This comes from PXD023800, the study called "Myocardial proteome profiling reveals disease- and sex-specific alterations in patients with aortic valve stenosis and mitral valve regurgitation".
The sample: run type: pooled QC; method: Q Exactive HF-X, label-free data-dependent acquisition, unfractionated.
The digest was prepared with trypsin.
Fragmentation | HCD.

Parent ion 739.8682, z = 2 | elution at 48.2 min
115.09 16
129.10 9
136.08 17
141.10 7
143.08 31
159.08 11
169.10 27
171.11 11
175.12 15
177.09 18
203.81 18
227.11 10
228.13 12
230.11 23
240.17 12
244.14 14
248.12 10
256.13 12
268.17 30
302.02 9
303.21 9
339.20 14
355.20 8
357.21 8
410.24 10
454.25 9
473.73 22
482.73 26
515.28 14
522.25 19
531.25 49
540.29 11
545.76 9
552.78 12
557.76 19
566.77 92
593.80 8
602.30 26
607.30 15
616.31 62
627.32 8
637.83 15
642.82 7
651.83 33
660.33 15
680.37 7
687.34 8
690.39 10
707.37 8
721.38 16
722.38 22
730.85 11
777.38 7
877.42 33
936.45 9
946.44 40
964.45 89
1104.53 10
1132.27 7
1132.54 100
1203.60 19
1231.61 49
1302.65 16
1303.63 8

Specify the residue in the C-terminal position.
It is serine (S).

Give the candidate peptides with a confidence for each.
{"SRPQASSYSPAVAAS": 0.99}

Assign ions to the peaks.
y2 = 177.09 | y3 = 248.12 | y6 = 515.28 | b2 = 244.14 | b5 = 540.29 | b6 = 627.32 | b8 = 877.42 | b9 = 964.45 | b9²⁺ = 482.73 | b10²⁺ = 531.25 | b11 = 1132.54 | b11²⁺ = 566.77 | b12 = 1231.61 | b12²⁺ = 616.31 | b13 = 1302.65 | b13²⁺ = 651.83 | b14²⁺ = 687.34 | y2-H2O = 159.08 | y3-H2O = 230.11 | b2-NH3 = 227.11 | b9-H2O = 946.44 | b9-H2O²⁺ = 473.73 | b10-H2O²⁺ = 522.25 | b11-H2O²⁺ = 557.76 | b12-H2O²⁺ = 607.30 | b13-H2O²⁺ = 642.82 | a9 = 936.45 | precursor-H2O²⁺ = 730.85 | internal AA-CO = 115.09 | internal PA-CO = 141.10 | internal AA = 143.08 | internal PA = 169.10 | internal AV = 171.11 | internal SPA = 256.13 | internal PAV = 268.17 | internal PAVA = 339.20 | internal SPAV = 355.20 | internal PAVAA = 410.24 | Y immonium = 136.08